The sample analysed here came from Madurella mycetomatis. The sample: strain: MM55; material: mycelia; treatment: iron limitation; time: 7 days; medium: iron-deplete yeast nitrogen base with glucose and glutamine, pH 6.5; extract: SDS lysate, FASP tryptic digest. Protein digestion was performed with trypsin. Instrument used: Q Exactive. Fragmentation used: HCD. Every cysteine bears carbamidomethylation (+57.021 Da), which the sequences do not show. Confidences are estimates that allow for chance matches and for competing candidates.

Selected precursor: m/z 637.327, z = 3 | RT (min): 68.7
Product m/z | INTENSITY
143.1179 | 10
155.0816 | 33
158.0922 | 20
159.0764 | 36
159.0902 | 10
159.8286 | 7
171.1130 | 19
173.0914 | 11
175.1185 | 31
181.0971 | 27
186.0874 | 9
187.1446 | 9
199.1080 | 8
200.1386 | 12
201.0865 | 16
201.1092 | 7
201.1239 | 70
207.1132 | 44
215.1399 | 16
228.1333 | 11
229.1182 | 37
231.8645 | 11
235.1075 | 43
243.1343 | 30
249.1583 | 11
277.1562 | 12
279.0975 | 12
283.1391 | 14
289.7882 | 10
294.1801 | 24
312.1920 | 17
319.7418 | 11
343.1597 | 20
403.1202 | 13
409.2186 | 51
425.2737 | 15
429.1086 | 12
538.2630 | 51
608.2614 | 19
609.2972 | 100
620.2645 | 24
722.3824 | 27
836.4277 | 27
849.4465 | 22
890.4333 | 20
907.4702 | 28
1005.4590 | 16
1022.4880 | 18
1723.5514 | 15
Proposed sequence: ATQPTLLYDANLAESFR
Match probability: 99%
Chemical formula: C85H132N22O28 | Intensity explained: 65% | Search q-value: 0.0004 | Observed mass: 1908.959 Da | Termini: one end was not made by the enzyme | Residues the ladder does not order: A1-T2, Q3-Y8, D9-A10, S15-F16
Peaks accounted for:
b2-H2O: 155.0816
y1-NH3: 158.0922
internal PT-CO: 171.1130
b2: 173.0914
y1: 175.1185
internal PT-H2O: 181.0971
internal AN: 186.0874
internal TL-CO: 187.1446
internal PT: 199.1080
internal NL-CO: 200.1386
internal AE: 201.0865
internal SF-CO: 207.1132
internal TL: 215.1399
internal NL: 228.1333
internal SF: 235.1075
internal LY-CO: 249.1583
internal LY: 277.1562
internal YD: 279.0975
b3-H2O: 283.1391
internal PTL-H2O: 294.1801
internal PTL: 312.1920
y3: 409.2186
internal PTLL: 425.2737
y4: 538.2630
y5: 609.2972
y6: 722.3824
y7: 836.4277
y8-NH3: 890.4333
y9-NH3: 1005.4590
y9: 1022.4880